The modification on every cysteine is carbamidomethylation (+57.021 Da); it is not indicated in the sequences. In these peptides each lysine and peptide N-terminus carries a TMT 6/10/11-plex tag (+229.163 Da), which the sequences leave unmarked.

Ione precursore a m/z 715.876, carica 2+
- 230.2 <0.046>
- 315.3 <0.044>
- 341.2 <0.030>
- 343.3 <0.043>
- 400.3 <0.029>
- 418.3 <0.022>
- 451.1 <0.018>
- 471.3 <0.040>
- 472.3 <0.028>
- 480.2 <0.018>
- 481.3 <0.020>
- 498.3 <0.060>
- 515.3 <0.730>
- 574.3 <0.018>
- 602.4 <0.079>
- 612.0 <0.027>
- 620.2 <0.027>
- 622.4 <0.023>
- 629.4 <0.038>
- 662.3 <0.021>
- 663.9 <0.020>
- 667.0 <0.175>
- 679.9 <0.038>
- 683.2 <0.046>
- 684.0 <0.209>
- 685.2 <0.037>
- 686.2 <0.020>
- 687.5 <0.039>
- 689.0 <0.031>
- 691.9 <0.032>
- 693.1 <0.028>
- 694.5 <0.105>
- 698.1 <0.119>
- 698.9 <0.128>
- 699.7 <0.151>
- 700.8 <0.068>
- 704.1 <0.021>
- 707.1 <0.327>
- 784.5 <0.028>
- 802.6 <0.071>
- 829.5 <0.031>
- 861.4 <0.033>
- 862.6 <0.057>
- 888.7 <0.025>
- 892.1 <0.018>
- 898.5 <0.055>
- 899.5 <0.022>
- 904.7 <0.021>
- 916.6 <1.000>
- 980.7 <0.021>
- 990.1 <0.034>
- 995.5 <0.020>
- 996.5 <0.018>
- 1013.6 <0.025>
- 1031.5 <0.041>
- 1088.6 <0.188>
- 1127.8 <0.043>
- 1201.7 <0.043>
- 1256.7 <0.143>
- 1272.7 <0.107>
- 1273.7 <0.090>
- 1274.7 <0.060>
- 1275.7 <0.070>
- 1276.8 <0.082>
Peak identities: b1 (343.3), y3 (418.3), y4 or b3 (515.3), b4 (602.4), y5 (629.4), a5 (687.5), precursor-H2O(2+) (707.1), b6-H2O (784.5), b6 (802.6), y7 (829.5), y8 or b7 (916.6), b8-H2O (995.5), y9 (1031.5), y10 (1088.6), b9 (1127.8), b10 (1256.7)
Sequences that fit:
1. LGDSLSNPNER - very high, 99%
Share of listed intensity explained: 54%
Backbone bonds with an ion: 7 of 10
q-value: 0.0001
Protein's organism: Homo sapiens
Neutral mass: 1429.737 Da
Order not fixed by the main ion series: D3-S4, L5-S6, N7-P8

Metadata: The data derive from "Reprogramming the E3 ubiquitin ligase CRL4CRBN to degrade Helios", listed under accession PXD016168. The sample was prepared from Homo sapiens. Sample conditions: run type: fraction series; strain: Jurkat; material: cells; health: T-cell acute lymphoblastic leukemia cell line; time: 4 hours; tmt channels: vehicle (DMSO) x3, ALV1 1 µM, ALV2 1 µM; fraction: 17. The proteins were cleaved with trypsin. Spectra were acquired by CID fragmentation; the instrument was Orbitrap Fusion Lumos. Fragments were measured at unit resolution, so match them within 0.5 m/z.